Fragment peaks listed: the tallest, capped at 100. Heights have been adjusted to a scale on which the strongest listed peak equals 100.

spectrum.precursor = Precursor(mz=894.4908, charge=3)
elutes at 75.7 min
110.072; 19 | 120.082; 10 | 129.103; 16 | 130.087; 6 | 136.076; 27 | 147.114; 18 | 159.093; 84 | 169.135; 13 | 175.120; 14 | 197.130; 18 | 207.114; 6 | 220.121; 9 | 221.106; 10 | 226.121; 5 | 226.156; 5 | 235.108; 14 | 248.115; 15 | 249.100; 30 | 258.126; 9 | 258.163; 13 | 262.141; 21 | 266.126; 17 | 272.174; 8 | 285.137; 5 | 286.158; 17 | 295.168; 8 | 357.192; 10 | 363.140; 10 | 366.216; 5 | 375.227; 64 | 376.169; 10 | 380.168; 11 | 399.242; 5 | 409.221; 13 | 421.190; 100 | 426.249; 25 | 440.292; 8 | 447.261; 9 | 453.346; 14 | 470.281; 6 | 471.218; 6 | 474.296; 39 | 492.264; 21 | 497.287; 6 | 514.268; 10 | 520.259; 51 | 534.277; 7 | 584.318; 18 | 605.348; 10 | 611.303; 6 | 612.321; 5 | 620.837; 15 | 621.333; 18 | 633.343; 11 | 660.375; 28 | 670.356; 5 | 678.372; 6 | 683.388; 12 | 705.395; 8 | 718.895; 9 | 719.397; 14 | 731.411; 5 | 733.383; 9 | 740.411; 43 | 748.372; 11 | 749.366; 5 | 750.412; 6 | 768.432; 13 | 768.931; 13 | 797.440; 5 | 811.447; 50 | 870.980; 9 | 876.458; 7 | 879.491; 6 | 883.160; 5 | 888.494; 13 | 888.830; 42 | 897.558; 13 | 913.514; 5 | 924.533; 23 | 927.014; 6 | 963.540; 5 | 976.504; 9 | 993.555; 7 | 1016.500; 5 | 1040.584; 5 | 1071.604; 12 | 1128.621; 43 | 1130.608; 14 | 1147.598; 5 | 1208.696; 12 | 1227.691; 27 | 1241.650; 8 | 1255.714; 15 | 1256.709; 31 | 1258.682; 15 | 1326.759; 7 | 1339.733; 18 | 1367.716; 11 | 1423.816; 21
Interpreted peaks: 175.120: y1+ +R, 426.249: y4+ +PPG, 497.287: y5+ +A, 584.318: y6+ +S, 683.388: y7+ +V, 740.411: y8+ +G, 811.447: y9+ +A, 924.533: y10+ +I, 1071.604: y11+ +F, 1128.621: y12+ +G, 1227.691: y13+ +V, 1326.759: y14+ +V, 1423.816: y15+ +P, 1208.696: y24++, 266.126: b2+ +QH, 380.168: b3+ +N, 750.412: b6+ +LTR, 976.504: b8+ +PE, 1258.682: b11+ +GPK, 678.372: b12++ +P, 879.491: b16++, 409.221: y4-NH3+, 605.348: y13-H2O++, 248.115: b2-H2O+, 249.100: b2-NH3+, 363.140: b3-NH3+, 733.383: b6-NH3+, 1016.500: b9-NH3+, 1241.650: b11-NH3+, 620.837: b11-H2O++, 621.333: b11-NH3++, 718.895: b13-H2O++, 719.397: b13-NH3++, 768.432: b14-H2O++, 768.931: b14-NH3++, 797.440: b15-NH3++, 870.980: b16-NH3++, 927.014: b17-H2O++, 1040.584: b20-H2O++, 888.494: precursor-H2O+++, 888.830: precursor-NH3+++, 169.135: internal PV-CO, 197.130: internal PV, 226.156: internal PK, 110.072: imm(H), 120.082: imm(F)
Best candidate: QHNLTRPEGPKPVVGFIAGVSAPPGR
Certainty: 0.90
Modified residues: none
Monoisotopic mass: 2680.4562 Da
Mass error: -2.1 ppm
Explained intensity: 45%
From protein: Succinate--CoA ligase [ADP-forming] subunit alpha, mitochondrial (LSC1, Q5A8X6)
Position in protein: 247-272
Order not shown by the fragments: Q1-H2, L4-R6, P7-E8, G9-K11, P23-G25

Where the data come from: Source organism: Candida albicans. Recorded for this sample: material: isolated mitochondria; extract: FASP trypsin digest. enzyme=trypsin. Which instrument and fragmentation? LTQ Orbitrap Elite and HCD.